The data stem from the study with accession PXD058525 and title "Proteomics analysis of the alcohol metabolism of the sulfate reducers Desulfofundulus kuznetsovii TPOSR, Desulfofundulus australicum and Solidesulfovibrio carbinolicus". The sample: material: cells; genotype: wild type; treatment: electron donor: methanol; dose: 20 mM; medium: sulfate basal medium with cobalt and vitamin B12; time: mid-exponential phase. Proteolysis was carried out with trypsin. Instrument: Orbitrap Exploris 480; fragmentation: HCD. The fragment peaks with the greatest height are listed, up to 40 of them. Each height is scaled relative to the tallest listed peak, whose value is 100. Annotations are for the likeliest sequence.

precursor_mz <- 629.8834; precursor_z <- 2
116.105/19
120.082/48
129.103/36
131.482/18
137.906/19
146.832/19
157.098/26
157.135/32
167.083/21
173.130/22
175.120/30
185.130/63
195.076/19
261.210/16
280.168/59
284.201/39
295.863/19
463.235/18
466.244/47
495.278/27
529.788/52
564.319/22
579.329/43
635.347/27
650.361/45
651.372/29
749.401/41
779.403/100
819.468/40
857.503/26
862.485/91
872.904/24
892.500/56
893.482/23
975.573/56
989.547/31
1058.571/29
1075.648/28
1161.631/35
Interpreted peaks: y1 +R = 175.120, y4 +FLE = 564.319, y6 +NA = 749.401, y7 +L = 862.485, y8 +L = 975.573, b2 +LA = 185.130, b3 +V = 284.201, a2 = 157.135, immonium F = 120.082
Leading candidate: LAVLLNAFLER, near certain, 99%
Calculated mass: 1257.7445 Da | Source protein: Glutamate--tRNA ligase (gltX, A0A4P6HHH1) | Neutral mass: 1257.752 Da